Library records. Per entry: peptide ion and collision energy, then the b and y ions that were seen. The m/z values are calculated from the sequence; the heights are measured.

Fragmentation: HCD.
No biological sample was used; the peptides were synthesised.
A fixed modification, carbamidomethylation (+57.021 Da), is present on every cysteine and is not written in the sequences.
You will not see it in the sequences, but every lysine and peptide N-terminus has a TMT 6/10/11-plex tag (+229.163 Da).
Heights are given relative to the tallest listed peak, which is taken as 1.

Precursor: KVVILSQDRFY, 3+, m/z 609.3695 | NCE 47
- 182.081, 0.11 (y1)
- 294.218, 0.75 (b1^2)
- 329.150, 0.07 (y2)
- 343.752, 0.76 (b2^2)
- 393.286, 1.00 (b3^2)
- 449.828, 0.50 (b4^2)
- 485.251, 0.45 (y3)
- 506.370, 0.20 (b5^2)
- 549.886, 0.06 (b6^2)
- 587.428, 0.23 (b1)
- 600.278, 0.05 (y4)
- 671.429, 0.05 (b8^2)
- 686.497, 0.11 (b2)
- 728.336, 0.05 (y5)
- 785.565, 0.12 (b3)
- 815.368, 0.10 (y6)
- 898.649, 0.06 (b4)
- 928.452, 0.09 (y7)
- 1041.536, 0.07 (y8)
- 1140.605, 0.05 (y9)
- 1239.673, 0.05 (y10)

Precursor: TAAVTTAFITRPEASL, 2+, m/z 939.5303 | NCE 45
- 132.102, 0.03 (y1)
- 219.134, 0.09 (y2)
- 290.171, 0.02 (y3)
- 331.218, 0.82 (b1)
- 402.255, 0.89 (b2)
- 419.214, 0.02 (y4)
- 473.292, 1.00 (b3)
- 516.266, 0.16 (y5)
- 572.361, 0.38 (b4)
- 672.367, 0.05 (y6)
- 673.408, 0.18 (b5)
- 730.427, 0.06 (b12^2)
- 773.415, 0.05 (y7)
- 774.456, 0.14 (b6)
- 845.493, 0.15 (b7)
- 886.499, 0.02 (y8)
- 992.561, 0.05 (b8)
- 1033.568, 0.02 (y9)
- 1104.605, 0.03 (y10)
- 1205.652, 0.03 (y11)
- 1306.700, 0.02 (y12)
- 1405.769, 0.02 (y13)
- 1476.806, 0.01 (y14)
- 1547.843, 0.02 (y15)

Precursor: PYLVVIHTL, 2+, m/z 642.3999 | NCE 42
- 132.102, 0.03 (y1)
- 233.150, 0.05 (y2)
- 242.150, 0.01 (y4^2)
- 370.208, 0.07 (y3)
- 490.286, 0.21 (b2)
- 576.853, 0.02 (b8^2)
- 603.370, 0.64 (b3)
- 702.439, 1.00 (b4)
- 801.507, 0.77 (b5)
- 914.591, 0.16 (b6)

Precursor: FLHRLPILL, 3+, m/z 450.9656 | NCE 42
- 132.102, 0.21 (y1)
- 245.186, 0.06 (y2)
- 314.194, 0.04 (b3^2)
- 377.239, 0.23 (b1)
- 392.245, 1.00 (b4^2)
- 448.787, 0.22 (b5^2)
- 490.323, 0.25 (b2)
- 497.313, 0.33 (b6^2)
- 553.855, 0.11 (b7^2)
- 610.397, 0.02 (b8^2)
- 627.382, 0.11 (b3)
- 783.483, 0.02 (b4)

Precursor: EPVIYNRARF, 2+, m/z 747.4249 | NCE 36
- 166.086, 0.01 (y1)
- 322.187, 0.03 (y2)
- 359.213, 1.00 (b1)
- 393.224, 0.07 (y3)
- 456.266, 0.06 (b2)
- 549.326, 0.03 (y4)
- 551.316, 0.07 (b7^2)
- 555.334, 0.12 (b3)
- 568.322, 0.43 (y9^2)
- 586.835, 0.03 (b8^2)
- 664.885, 0.72 (b9^2)
- 668.418, 0.13 (b4)
- 826.432, 0.03 (y6)
- 831.481, 0.06 (b5)
- 939.516, 0.02 (y7)
- 945.524, 0.03 (b6)
- 1135.637, 0.23 (y9)
- 1172.662, 0.04 (b8)

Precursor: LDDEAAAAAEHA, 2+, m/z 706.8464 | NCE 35
- 227.114, 1.00 (y2)
- 343.254, 0.11 (b1)
- 356.156, 0.13 (y3)
- 427.194, 0.10 (y4)
- 458.281, 0.08 (b2)
- 498.231, 0.06 (y5)
- 569.268, 0.03 (y6)
- 573.308, 0.28 (b3)
- 640.305, 0.03 (y7)
- 662.323, 0.08 (b11^2)
- 702.351, 0.23 (b4)
- 711.342, 0.01 (y8)
- 773.388, 0.43 (b5)
- 840.385, 0.01 (y9)
- 844.425, 0.52 (b6)
- 915.462, 0.50 (b7)
- 986.499, 0.44 (b8)
- 1057.536, 0.33 (b9)
- 1186.579, 0.35 (b10)

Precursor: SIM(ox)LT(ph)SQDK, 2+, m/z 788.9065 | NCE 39
- 317.202, 0.56 (b1)
- 376.276, 1.00 (y1)
- 430.286, 0.38 (b2)
- 491.303, 0.15 (y2)
- 577.322, 0.11 (b3)
- 619.361, 0.13 (y3)
- 690.406, 0.06 (b4)
- 706.393, 0.29 (y4)